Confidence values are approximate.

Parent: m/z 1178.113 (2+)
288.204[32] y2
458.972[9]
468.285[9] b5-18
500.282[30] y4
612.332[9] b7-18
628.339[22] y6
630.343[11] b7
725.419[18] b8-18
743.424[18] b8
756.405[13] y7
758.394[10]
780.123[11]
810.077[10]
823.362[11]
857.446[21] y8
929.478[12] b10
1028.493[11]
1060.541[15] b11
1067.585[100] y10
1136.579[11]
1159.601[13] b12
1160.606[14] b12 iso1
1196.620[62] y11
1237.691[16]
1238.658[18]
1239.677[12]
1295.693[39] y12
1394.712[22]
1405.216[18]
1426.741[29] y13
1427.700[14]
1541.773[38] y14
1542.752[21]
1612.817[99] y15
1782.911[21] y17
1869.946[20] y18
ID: VALTTSGIADMVEPLTQGAPDLR (99%)
Mods: none; Chemical formula: C101H171N27O35S; Share of listed intensity explained: 77%; Bond coverage: 14 of 22; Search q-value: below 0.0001; Protein: Nonribosomal peptide synthetase (MXAN_4002, Q1D591); Position in protein: 128-150; Taxon: Myxococcus xanthus; Neutral mass: 2354.211 Da; Order not fixed by the main ion series: V1-T5, P14-L15, G18-A19, P20-D21, L22-R23

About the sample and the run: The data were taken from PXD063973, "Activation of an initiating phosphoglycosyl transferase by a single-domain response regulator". organism=Myxococcus xanthus DK 1622. enzyme=trypsin. These are HCD spectra acquired on Orbitrap Exploris 480.